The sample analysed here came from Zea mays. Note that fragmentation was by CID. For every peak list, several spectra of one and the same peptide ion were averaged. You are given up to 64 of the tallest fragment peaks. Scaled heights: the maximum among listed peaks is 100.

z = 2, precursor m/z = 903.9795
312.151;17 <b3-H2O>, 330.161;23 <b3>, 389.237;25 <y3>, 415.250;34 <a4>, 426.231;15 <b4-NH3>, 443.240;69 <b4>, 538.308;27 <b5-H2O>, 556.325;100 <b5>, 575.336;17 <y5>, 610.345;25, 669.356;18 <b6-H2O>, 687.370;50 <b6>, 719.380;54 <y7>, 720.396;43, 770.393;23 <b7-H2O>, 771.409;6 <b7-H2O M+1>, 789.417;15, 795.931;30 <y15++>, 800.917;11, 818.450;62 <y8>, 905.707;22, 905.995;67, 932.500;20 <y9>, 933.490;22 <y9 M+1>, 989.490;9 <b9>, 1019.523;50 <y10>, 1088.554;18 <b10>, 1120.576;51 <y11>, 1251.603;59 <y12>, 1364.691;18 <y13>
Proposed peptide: N(deam)TLLIMTSNVGSSVIEK (0.99)
Calculated mass: 1805.9445 Da
Intensity explained: 82%
Bond coverage: 11 of 16
Order not shown by the fragments: N1-T2, G11-S12, S13-V14, I15-K17